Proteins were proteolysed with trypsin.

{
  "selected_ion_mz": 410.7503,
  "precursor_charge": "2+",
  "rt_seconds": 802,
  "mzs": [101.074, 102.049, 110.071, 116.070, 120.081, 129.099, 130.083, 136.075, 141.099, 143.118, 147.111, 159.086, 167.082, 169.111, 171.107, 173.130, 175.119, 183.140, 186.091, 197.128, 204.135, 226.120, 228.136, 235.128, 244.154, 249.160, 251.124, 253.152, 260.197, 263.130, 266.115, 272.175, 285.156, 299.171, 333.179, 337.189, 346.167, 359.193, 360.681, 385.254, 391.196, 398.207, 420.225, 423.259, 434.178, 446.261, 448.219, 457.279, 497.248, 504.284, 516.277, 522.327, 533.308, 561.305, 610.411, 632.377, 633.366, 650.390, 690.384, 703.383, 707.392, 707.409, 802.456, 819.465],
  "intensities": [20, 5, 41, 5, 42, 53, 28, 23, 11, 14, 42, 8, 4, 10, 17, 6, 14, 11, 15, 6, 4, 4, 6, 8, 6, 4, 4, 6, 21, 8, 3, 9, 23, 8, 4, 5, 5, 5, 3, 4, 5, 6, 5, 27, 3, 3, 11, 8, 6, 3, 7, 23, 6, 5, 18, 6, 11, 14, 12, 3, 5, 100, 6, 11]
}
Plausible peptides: {"LGQVYLK": "very strong"}
Theoretical neutral mass: 819.4854 Da | Bond coverage: 6 of 6 | Residues whose order the peaks leave open: none
Assigned peaks: 136.075 Y immonium; 143.118 a2; 147.111 y1; 253.152 y4-NH3 2+; 260.197 y2; 285.156 int GQV; 299.171 b3; 391.196 int QVY; 423.259 y3; 448.219 int GQVY; 504.284 int QVYL; 522.327 y4; 533.308 a5; 561.305 b5; 633.366 y5-NH3; 650.390 y5; 690.384 y6-NH3; 707.409 y6